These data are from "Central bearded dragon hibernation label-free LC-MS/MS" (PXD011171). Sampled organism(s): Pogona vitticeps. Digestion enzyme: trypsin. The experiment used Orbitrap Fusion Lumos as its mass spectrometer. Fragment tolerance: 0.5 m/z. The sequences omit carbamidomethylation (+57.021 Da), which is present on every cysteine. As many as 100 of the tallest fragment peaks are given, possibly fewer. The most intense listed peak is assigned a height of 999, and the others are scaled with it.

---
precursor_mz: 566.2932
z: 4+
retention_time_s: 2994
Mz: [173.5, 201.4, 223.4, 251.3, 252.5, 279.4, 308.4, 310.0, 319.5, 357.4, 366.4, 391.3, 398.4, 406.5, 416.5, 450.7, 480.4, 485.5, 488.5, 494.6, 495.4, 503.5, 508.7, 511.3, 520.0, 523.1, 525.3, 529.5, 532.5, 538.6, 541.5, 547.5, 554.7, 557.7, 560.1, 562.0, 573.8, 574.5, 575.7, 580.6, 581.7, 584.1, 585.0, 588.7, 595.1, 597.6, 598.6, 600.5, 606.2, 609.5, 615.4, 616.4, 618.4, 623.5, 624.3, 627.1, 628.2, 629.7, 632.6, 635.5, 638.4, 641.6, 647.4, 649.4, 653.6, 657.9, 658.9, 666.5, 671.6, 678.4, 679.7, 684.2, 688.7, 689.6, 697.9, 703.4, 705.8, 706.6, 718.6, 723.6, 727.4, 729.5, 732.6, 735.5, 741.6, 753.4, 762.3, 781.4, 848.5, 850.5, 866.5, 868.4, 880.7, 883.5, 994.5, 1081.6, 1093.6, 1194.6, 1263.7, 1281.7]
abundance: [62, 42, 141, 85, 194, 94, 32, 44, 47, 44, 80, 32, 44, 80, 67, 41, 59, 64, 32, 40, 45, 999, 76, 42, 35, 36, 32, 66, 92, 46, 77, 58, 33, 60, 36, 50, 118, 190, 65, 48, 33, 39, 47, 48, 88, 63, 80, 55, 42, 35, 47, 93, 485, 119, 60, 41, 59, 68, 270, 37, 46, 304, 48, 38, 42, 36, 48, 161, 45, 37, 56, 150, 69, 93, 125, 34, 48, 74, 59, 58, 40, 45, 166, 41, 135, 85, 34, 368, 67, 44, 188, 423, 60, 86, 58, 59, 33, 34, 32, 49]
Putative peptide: STKYDASLKSLSISYDPSTAK 99%
Chemical formula: C99H160N24O36 | Theoretical neutral mass: 2261.1427 Da | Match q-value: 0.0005 | Observed mass: 2261.144 Da | Residues whose order the peaks leave open: S1-Y4, D5-A6, L11-S12, S18-K21
Explained peaks: y4 406.5, y5 503.5, y5++ 252.5, y6 618.4, y7 781.4, y8 868.4, y17+++ 595.1, b4 480.4, b6 666.5, b7 753.4, b8 866.5, b9 994.5, b10 1081.6, b10++ 541.5, b12 1281.7, b12++ 641.6, b13++ 697.9, b14++ 741.6, b16++ 880.7, y8-H2O 850.5, b8-H2O 848.5, b10-H2O++ 532.5, b12-H2O++ 632.6, b14-H2O++ 732.6